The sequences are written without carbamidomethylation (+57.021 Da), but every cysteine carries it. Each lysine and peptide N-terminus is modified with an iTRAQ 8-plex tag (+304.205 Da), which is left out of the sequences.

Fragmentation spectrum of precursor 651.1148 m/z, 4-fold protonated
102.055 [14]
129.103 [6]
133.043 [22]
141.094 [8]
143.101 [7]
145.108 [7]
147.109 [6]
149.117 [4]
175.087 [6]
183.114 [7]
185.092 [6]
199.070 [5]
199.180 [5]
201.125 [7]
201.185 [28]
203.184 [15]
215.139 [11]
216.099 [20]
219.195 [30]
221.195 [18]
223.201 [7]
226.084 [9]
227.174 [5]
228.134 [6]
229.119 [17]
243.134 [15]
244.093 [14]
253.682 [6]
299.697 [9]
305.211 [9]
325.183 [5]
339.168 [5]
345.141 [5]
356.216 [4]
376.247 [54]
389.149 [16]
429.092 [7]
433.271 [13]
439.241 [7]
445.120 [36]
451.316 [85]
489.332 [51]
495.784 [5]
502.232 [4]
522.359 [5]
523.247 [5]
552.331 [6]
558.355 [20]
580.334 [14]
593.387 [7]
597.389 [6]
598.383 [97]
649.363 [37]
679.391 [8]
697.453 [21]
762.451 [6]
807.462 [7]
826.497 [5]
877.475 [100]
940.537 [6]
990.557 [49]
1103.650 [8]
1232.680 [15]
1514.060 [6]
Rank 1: ALCLDLLELNTTNEVFK (prob. 0.99)
Mods: only the fixed ones
Calculated monoisotopic mass: 2600.4345 Da
Matched intensity: 69%
Source protein: Utrophin (Utrn, G3V7L1)
Residues: 2862-2878
Precursor neutral mass: 2600.430 Da
Peak labels:
102.055 [14] imm. E
129.103 [6] unknown
133.043 [22] imm. C(cam)
141.094 [8] unknown
143.101 [7] unknown
145.108 [7] unknown
147.109 [6] unknown
149.117 [4] unknown
175.087 [6] unknown
183.114 [7] unknown
185.092 [6] unknown
199.070 [5] unknown
199.180 [5] int(LL-CO)
201.125 [7] int(LD-CO)
201.185 [28] unknown
203.184 [15] unknown
215.139 [11] int(LE-CO)
216.099 [20] int(NT)
219.195 [30] unknown
221.195 [18] unknown
223.201 [7] unknown
226.084 [9] int(NE-H2O)
227.174 [5] int(LL)
228.134 [6] int(LN)
229.119 [17] int(LD)
243.134 [15] int(LE)
244.093 [14] int(NE)
253.682 [6] unknown
299.697 [9] y2++
305.211 [9] cleaved tag
325.183 [5] unknown
339.168 [5] unknown
345.141 [5] int(TNE)
356.216 [4] int(LLE)
376.247 [54] b1
389.149 [16] int(CLD)
429.092 [7] unknown
433.271 [13] unknown
439.241 [7] unknown
445.120 [36] unknown
451.316 [85] y1
489.332 [51] b2
495.784 [5] unknown
502.232 [4] int(LCLD)
522.359 [5] unknown
523.247 [5] unknown
552.331 [6] unknown
558.355 [20] unknown
580.334 [14] unknown
593.387 [7] unknown
597.389 [6] unknown
598.383 [97] y2
649.363 [37] b3
679.391 [8] unknown
697.453 [21] y3
762.451 [6] b4
807.462 [7] unknown
826.497 [5] y4
877.475 [100] b5
940.537 [6] y5
990.557 [49] b6
1103.650 [8] b7
1232.680 [15] b8
1514.060 [6] unknown

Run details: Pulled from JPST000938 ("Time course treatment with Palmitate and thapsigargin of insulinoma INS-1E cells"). The analysed material came from Rattus rattus. Sample details: material: INS-1E insulinoma cells; strain: INS-1E. The digest was prepared with trypsin. For these measurements the instrument was LTQ Orbitrap Velos and fragmentation was done by HCD.